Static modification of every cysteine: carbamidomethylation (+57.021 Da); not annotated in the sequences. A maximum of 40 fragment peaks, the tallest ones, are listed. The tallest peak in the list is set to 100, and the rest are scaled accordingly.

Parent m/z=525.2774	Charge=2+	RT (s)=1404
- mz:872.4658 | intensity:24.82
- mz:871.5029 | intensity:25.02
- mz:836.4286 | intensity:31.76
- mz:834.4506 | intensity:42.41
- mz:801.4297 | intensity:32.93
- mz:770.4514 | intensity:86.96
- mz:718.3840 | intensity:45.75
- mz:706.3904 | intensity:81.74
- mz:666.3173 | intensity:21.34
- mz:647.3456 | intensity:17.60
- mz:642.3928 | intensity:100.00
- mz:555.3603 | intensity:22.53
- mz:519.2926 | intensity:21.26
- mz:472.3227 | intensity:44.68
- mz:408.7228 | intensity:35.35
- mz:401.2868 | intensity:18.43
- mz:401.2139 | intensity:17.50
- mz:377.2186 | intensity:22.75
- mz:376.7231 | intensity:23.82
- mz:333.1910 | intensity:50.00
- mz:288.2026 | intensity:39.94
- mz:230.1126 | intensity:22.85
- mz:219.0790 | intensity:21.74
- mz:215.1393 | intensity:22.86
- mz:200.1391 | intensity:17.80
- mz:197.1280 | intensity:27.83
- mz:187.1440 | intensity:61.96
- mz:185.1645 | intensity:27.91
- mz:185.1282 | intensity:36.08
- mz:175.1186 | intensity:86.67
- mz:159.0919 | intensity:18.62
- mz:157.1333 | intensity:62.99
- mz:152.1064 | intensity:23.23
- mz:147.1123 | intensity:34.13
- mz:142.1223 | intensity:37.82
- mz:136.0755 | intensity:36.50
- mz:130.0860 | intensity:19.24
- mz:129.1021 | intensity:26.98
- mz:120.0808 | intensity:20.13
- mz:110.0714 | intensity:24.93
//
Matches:
1) LAM[Oxidation]AQSVWK (prob. 99%)
Precursor mass error: +2.6 ppm
Share of listed intensity explained: 25%
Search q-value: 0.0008
Assigned peaks: y1 147.1123 | y2 333.1910 | y4 519.2926 | y5 647.3456 | y6 718.3840 | b2 185.1282 | y1-H2O 129.1021 | y1-NH3 130.0860 | y8-CH4SO 872.4658 | a2 157.1333 | imm(W) 159.0919

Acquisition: The proteins underwent trypsin digestion. Fragmentation by HCD; spectra measured on Q Exactive.